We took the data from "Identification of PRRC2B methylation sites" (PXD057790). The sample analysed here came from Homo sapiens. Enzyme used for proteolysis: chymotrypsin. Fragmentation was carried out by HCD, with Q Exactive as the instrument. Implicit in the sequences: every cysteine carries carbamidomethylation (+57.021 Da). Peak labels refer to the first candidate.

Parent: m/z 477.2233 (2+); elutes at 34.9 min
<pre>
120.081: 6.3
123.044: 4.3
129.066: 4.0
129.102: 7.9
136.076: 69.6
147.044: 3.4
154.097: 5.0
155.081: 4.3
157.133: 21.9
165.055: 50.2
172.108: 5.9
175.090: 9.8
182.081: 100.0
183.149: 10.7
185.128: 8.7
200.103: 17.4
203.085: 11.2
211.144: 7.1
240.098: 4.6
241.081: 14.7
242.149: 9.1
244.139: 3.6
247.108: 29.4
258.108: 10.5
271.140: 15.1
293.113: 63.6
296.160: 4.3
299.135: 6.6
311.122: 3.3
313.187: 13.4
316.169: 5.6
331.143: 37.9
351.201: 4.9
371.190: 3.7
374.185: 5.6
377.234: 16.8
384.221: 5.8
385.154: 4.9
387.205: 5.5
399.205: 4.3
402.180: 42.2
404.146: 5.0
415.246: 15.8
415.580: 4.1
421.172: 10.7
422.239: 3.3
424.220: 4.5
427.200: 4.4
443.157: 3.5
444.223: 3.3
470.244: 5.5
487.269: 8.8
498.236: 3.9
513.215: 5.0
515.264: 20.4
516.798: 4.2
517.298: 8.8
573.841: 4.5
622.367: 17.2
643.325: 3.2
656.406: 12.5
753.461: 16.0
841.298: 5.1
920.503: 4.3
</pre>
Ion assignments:
- y1 +Y, 182.081
- y2 +E, 311.122
- b2 +MA, 203.085
- b3 +Q, 331.143
- b4 +A, 402.180
- b5 +L, 515.264
- b6 +Q, 643.325
- y2-H2O, 293.113
- y3-H2O, 421.172
- b4-NH3, 385.154
- b5-NH3, 498.236
- a2, 175.090
- a4, 374.185
- a5, 487.269
- int. AL-CO, 157.133
- int. AQ-CO, 172.108
- int. AL, 185.128
- int. AQ, 200.103
- int. QE-H2O, 240.098
- int. LQ, 242.149
- int. QE, 258.108
- int. AQA, 271.140
- int. QAL, 313.187
- int. LQE, 371.190
- int. AQAL, 384.221
- imm(Y), 136.076
Peptide: MAQALQEY, probability 99%
PTMs: none
Monoisotopic mass: 952.4324 Da
Precursor mass error: -0.4 ppm
Share of listed intensity explained: 61%
Bond coverage: 6 of 7
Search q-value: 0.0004
Observed mass: 952.432 Da
Order taken from the database: M1-A2